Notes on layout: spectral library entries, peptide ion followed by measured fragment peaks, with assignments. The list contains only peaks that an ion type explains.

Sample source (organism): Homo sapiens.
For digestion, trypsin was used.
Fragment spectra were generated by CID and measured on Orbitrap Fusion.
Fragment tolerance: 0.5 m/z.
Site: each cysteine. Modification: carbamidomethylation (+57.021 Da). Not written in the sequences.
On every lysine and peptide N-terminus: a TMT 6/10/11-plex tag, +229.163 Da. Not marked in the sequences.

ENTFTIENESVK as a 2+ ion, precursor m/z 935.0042
376.2;73[y1]  562.4;59[y3]  574.3;35[b3]
721.3;49[b4]  804.1;32[b5-H2O]  805.3;61[y5 or b5-NH3]
822.2;64[b5]  907.3;32[a6]  926.0;100[precursor-H2O^2]
1047.4;51[y7]  1064.4;73[b7]  1148.4;81[y8]
1295.5;48[y9]  1307.5;52[b9]  1475.7;31[b11-H2O]
1493.8;37[b11 or y11-NH3]  1510.8;32[y11]  1512.0;25[y11 13C]
Confidence in the match: near certain

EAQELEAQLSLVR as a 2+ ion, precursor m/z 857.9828
558.2;23[b3]  687.3;71[b4]  786.3;65[y7]
800.5;62[b5]  848.8;100[precursor-H2O^2]  915.2;32[y8]
929.2;60[b6]  1028.3;70[y9]  1128.4;27[b8]
1157.3;22[y10]  1285.5;26[y11]  1356.6;47[y12]
Confidence in the match: near certain